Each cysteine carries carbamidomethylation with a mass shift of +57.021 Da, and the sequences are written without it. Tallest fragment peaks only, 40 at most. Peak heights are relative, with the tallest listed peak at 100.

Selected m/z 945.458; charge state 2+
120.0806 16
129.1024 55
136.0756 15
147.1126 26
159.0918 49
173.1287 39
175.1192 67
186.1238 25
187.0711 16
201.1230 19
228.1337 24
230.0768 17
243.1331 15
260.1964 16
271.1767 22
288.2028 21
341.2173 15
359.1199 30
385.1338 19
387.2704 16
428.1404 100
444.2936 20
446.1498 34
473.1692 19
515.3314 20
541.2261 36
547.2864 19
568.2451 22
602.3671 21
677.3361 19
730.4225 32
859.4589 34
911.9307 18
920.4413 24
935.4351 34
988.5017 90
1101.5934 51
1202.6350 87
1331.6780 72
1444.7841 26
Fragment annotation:
- 175.1192: y1 +R
- 288.2028: y2 +I
- 387.2704: y3 +V
- 444.2936: y4 +G
- 515.3314: y5 +A
- 602.3671: y6 +S
- 730.4225: y7 +Q
- 859.4589: y8 +E
- 988.5017: y9 +E
- 1101.5934: y10 +L
- 1202.6350: y11 +T
- 1331.6780: y12 +E
- 1444.7841: y13 +L
- 230.0768: b2 +[Carbamyl]-GE
- 359.1199: b3 +E
- 446.1498: b4 +S
- 271.1767: y2-NH3
- 428.1404: b4-H2O
- 541.2261: b5-H2O
- 173.1287: int(SL-CO)
- 201.1230: int(SL)
- 228.1337: int(AGV)
- 243.1331: int(LE)
- 341.2173: int(AGVI)
Candidates: {"[Carbamyl]-GEESLETLEEQSAGVIR": "confident"}
Theoretical neutral mass: 1888.9014 Da | Cleavages seen: 15 of 16 | From protein: Nesprin-3 (SYNE3, Q6ZMZ3) | Organism: Homo sapiens | Measured neutral mass: 1888.901 Da | Residues the ladder does not order: G1-E2

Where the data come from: Sampled organism(s): Homo sapiens. Conditions of this sample: clinical group: histologically normal; time: adult; material: monocytes; extract: basic reversed-phase peptide fractionation; method: basic reversed-phase fractionation, LTQ Orbitrap Elite; fraction: 15. Enzyme: trypsin. The peptide ions were fragmented by HCD.